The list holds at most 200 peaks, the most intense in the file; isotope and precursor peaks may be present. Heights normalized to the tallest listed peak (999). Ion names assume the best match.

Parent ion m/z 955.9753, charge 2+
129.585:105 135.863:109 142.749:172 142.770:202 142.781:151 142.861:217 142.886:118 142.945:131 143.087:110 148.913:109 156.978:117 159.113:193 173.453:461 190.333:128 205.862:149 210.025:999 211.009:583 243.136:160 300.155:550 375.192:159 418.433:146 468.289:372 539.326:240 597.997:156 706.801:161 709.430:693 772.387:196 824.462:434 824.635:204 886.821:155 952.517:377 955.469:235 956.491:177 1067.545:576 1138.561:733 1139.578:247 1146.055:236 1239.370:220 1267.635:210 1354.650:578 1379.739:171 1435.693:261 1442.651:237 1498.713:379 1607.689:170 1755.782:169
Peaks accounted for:
y4 468.29
y5 +A 539.33
y7 +GL 709.43
y8 +D 824.46
y9 +Q 952.52
y10 +D 1067.55
y12 +EA 1267.64
y13 +S 1354.65
y15 +GS 1498.71
b2 +LE 243.14
b3 +G 300.16
Call: LEGLGSSEADQDGLASTVR(+6)
Confidence: 99%
Modified residues: a heavy SILAC label on R19
Molecular formula: C71[13C]6H129N23O33
Calculated mass: 1909.9324 Da
Mass error: +1.9 ppm
Matched intensity: 36%
Taxon: Homo sapiens
Neutral mass: 1909.936 Da

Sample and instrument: Species: Homo sapiens. Recorded for this sample: strain: HEK293T; material: cells; extract: FLAG pull-down of PP7-tagged RNA. Enzyme used for proteolysis: trypsin. Note that the data were acquired on Orbitrap Fusion with HCD fragmentation.